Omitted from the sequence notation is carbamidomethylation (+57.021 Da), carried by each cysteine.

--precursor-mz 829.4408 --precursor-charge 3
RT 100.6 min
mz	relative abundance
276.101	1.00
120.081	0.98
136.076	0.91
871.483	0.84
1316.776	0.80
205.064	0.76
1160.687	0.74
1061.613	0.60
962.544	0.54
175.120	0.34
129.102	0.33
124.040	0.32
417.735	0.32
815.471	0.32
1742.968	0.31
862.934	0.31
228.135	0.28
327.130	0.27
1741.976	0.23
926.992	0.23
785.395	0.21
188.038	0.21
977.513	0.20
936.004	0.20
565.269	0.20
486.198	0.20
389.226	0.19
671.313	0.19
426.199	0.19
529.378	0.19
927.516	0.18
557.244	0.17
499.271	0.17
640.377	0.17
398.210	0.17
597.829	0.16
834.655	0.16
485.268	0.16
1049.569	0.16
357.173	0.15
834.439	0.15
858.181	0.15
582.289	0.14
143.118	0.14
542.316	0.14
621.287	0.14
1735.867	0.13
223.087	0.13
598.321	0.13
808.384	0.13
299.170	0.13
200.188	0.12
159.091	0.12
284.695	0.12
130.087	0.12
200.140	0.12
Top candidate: GM(ox)ALNLEPDNVGVVVFGNDKLIR
Probability correct: 99%
Error: +0.3 ppm | Explained intensity: 59% | Observed mass: 2485.301 Da
Ions assigned:
276.10  b3
120.08  F immonium
871.48  y16++
1316.78  y12
205.06  b2
1160.69  y10
1061.61  y9
962.54  y8
175.12  y1
815.47  y7
1742.97  y16 iso1
228.14  int LN
327.13  int PDN
1741.98  y16
926.99  y17-H2O++
936.00  y17++
486.20  b5-NH3
426.20  int PDNV
529.38  y4
1049.57  y19++
582.29  int PDNVGV
299.17  int ALN
200.14  int LN-CO

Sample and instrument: The digest was prepared with trypsin. Spectra were acquired on Q Exactive HF.